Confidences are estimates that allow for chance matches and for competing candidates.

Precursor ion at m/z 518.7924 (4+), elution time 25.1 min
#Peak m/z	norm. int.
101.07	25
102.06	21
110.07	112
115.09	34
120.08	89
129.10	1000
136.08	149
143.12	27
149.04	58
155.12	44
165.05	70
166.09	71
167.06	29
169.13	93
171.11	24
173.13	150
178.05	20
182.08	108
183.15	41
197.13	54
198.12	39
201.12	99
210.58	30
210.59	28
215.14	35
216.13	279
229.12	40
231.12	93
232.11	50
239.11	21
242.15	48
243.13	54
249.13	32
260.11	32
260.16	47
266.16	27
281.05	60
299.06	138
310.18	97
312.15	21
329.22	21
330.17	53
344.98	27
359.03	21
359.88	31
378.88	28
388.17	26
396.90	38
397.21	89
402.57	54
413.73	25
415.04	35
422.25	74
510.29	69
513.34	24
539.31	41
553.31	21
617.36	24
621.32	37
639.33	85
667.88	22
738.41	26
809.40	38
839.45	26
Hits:
1. KHTVRAEKSPVTVEISKY | 99%
Calculated monoisotopic mass: 2071.1426 Da
Precursor mass error: -1.0 ppm
Neutral mass: 2071.140 Da
Order taken from the database: K1-H2, T3-P10
Explained peaks: 182.08 [y1] | 310.18 [y2] | 397.21 [y3] | 510.29 [y4] | 639.33 [y5] | 738.41 [y6] | 839.45 [y7] | 266.16 [b2] | 378.88 [b10^3] | 617.36 [b11^2] | 667.88 [b12^2] | 621.32 [y5-H2O] | 249.13 [b2-NH3] | 312.15 [int TVE-H2O] | 329.22 [int ISK] | 330.17 [int TVE] | 102.06 [immonium E] | 110.07 [immonium H] | 136.08 [immonium Y]

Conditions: Biological source: Macrostomum lignano. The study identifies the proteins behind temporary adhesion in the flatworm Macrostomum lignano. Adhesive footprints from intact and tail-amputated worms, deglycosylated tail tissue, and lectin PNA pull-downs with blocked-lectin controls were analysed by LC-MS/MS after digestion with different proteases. Experimental condition: strain: DV1; material: adhesive footprints. The proteins had been digested by chymotrypsin. Note that the data were acquired on Q Exactive with HCD fragmentation.